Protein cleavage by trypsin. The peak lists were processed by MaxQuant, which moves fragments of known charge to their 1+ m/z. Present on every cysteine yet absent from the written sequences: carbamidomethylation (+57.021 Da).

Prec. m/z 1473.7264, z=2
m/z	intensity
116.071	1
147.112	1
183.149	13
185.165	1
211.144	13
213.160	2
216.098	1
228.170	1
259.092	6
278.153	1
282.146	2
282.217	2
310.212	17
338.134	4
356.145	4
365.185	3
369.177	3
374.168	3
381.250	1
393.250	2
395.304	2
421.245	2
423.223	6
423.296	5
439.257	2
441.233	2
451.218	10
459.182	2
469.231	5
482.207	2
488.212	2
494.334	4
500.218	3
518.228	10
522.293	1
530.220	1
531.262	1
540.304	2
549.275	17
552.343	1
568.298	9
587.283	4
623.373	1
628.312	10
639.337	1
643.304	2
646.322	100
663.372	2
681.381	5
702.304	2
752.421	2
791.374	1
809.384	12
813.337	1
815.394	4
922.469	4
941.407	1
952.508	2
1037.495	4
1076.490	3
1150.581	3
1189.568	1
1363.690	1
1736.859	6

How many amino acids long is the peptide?
Length: 26 residues.

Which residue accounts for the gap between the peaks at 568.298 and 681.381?
The residue matching the gap of 113.083 is leucine or isoleucine (L/I), residue mass 113.084.

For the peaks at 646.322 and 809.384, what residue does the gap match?
A difference of 163.062 is observed; it matches tyrosine (Y), residue mass 163.063.

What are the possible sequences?
EEPIVIASQQDPFENVLDLYPPSSMK
P(correct): 99%

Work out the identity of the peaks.
646.322: y(6)
310.212: int. PIV
549.275: y(5)
211.144: int. PI
183.149: int. PI-CO
809.384: y(7)
451.218: b(4)-H2O
628.312: y(6)-H2O
568.298: b(5)
259.092: b(2)
1736.859: y(15)
469.231: b(4)
423.296: int. PIVI
681.381: b(6)
338.134: b(3)-H2O
1037.495: y(9)
356.145: b(3)
587.283: int. PFENV
922.469: y(8)
494.334: int. PIVIA
500.218: int. PPSSM
1150.581: y(10)
374.168: int. PFE
365.185: y(3)
369.177: int. PPSS
752.421: b(7)
441.233: a(4)
488.212: int. QDPF
540.304: a(5)
663.372: b(6)-H2O
439.257: int. EPIV
282.146: int. PPS
213.160: int. IV
459.182: int. SQQD
185.165: int. IV-CO
531.262: y(5)-H2O
1363.690: y(12)
216.098: int. SQ
147.112: y(1)
278.153: y(2)
791.374: y(7)-H2O

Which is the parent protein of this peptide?
Ubiquitin-protein ligase E3A (LOC118263371, A0A2H1VIH1, Spodoptera frugiperda), residues 425 to 450.